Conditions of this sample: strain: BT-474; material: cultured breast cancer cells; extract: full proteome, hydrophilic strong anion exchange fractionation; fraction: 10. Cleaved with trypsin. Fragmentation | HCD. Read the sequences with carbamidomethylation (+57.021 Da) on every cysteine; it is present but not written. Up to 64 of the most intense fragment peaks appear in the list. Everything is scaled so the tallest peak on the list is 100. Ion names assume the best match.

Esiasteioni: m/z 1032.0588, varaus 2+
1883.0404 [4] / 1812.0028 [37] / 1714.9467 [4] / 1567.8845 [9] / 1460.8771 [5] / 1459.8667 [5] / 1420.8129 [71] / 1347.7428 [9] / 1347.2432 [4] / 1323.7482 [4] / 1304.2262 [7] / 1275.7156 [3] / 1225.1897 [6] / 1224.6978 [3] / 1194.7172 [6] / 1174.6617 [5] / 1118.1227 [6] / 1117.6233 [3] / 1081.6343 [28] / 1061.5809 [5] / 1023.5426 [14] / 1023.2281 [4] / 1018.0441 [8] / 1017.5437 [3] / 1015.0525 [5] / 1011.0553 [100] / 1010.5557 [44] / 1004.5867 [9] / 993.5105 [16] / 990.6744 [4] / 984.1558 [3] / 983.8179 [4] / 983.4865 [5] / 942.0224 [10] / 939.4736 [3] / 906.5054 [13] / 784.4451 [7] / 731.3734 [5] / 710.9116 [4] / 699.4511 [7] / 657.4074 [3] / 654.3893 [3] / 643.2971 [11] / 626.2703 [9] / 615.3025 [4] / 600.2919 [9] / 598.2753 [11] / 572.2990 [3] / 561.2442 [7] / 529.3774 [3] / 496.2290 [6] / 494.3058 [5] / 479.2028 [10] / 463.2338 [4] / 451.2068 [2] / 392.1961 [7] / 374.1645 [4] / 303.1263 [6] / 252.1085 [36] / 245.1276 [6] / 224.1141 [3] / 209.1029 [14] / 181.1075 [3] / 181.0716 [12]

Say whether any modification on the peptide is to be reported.
Yes, it carries carbamylation on the N-terminus.

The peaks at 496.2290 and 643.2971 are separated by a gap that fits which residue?
gap=147.0681; residue=phenylalanine (F); residue mass=147.0684

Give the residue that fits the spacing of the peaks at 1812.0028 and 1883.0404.
The gap amounts to 71.0376; the matching residue is alanine (A) at residue mass 71.0371.

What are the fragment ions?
{"699.4511": "y6", "1081.6343": "y10", "1194.7172": "y11 +L", "1420.8129": "y13 +PE", "710.9116": "y13++", "1567.8845": "y14 +F", "784.4451": "y14++", "1714.9467": "y15 +F", "1812.0028": "y16 +P", "906.5054": "y16++", "1883.0404": "y17 +A", "942.0224": "y17++", "181.0716": "b1 +(+43.01)-H", "252.1085": "b2 +A", "496.2290": "b4 +PF", "643.2971": "b5 +F", "224.1141": "a2", "615.3025": "a5", "1023.5426": "precursor-NH3++", "245.1276": "int. PF", "392.1961": "int. PFF", "463.2338": "int. APFF", "731.3734": "int. PFFPEL"}

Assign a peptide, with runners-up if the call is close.
- (+43.01)-HAPFFPELPVADQVALLR 0.99

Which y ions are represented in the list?
y6, y10, y11, y13, y14, y15, y16 and y17.

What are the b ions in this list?
b1, b2, b4 and b5.